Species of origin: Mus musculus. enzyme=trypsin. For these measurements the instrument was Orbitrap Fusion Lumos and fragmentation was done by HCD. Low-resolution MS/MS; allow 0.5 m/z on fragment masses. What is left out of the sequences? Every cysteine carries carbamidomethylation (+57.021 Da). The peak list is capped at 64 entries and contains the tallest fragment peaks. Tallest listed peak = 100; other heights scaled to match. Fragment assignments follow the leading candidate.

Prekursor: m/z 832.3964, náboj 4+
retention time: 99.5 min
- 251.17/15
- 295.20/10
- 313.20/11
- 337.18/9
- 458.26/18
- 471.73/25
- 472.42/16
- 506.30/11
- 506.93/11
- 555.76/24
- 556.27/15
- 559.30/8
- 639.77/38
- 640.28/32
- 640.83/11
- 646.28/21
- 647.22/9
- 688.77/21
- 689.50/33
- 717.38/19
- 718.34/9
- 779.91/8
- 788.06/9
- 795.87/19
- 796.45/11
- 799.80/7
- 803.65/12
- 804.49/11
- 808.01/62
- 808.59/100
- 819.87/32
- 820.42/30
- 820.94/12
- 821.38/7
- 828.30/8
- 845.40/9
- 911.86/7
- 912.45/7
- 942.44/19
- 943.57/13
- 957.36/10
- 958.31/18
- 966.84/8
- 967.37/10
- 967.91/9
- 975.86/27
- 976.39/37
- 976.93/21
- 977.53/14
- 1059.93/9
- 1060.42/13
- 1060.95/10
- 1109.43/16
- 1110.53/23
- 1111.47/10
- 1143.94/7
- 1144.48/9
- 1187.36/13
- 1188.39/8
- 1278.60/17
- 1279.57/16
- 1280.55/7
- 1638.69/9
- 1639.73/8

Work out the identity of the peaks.
251.17 → b2+
458.26 → y4+
471.73 → y9++
506.30 → y10-H3PO4++
559.30 → y5+
639.77 → y13-H3PO4++
646.28 → y6+
647.22 → y6+ iso1
688.77 → y13++
717.38 → y7+
718.34 → y7+ iso1
795.87 → y16-H3PO4++ or b21+++
796.45 → y15++
808.01 → precursor-H3PO4++++
819.87 → b14++
828.30 → b7+
845.40 → y8+
911.86 → b16++
942.44 → y9+
943.57 → y9+ iso1
957.36 → b8+
958.31 → y18++
966.84 → b17-H2O++
976.39 → b17++
1060.42 → b19++
1109.43 → y10+
1110.53 → y11-H3PO4+
1111.47 → y11-H3PO4+ iso1
1144.48 → b21-H3PO4++
1187.36 → b10+
1188.39 → b10+ iso1
1278.60 → y13-H3PO4+
1279.57 → y12+
1280.55 → y12+ iso1
1638.69 → b14+
1639.73 → b14+ iso1

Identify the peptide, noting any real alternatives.
#1 LHDDEAM[Oxidation]ETEKPLLPSQPAVS[Phospho]PQASTPVSR, probability 0.99

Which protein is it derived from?
TP53-binding protein 1 (Tp53bp1, P70399), residues 409 to 438 (not unique: other genes encoding it, 1).

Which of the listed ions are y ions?
y4, y5, y6, y7, y8, y9, y10, y12, y13, y15 and y18.

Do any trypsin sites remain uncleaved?
Count: 0.